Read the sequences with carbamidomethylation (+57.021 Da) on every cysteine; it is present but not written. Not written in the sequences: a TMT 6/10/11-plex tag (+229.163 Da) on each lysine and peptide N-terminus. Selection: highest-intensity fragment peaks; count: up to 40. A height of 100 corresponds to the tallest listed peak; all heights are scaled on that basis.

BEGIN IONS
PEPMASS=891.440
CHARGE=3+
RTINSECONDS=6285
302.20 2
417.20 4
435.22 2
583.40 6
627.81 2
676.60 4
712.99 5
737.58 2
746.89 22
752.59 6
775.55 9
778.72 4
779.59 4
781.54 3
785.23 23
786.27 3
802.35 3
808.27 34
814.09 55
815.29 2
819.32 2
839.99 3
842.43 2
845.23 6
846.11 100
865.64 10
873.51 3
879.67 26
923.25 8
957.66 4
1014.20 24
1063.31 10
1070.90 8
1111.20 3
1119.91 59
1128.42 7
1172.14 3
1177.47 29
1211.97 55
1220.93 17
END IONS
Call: LNEAQPSTIATS[+79.9663]MRDSLIDSLT [very low]; LNEAQPSTIATSMRDS[+79.9663]LIDSLT [very low]; LNEAQPS[+79.9663]TIATSMRDSLIDSLT [very low]; LNEAQPSTIAT[+79.9663]SMRDSLIDSLT [very low]
The site of the modification is ambiguous.
Precursor neutral mass: 2671.298 Da
Fragment ions for the first candidate:
435.22: y4
785.23: b5
1063.31: b17++
1119.91: b18++
1177.47: b19++
1220.93: b20++
302.20: y3-H2O
417.20: y4-H2O
865.64: b6-NH3
712.99: b12-H3PO4++
778.72: b13-H3PO4++
957.66: b16-H3PO4++
1014.20: b17-H3PO4++
1070.90: b18-H3PO4++
1128.42: b19-H3PO4++
1211.97: b20-H2O++ or b20-NH3++
786.27: b5 isotope

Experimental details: This sample is of Homo sapiens origin. Protease for the digest: trypsin. Fragmentation was carried out by CID, with Orbitrap Fusion Lumos as the instrument. Fragment tolerance: 0.5 m/z.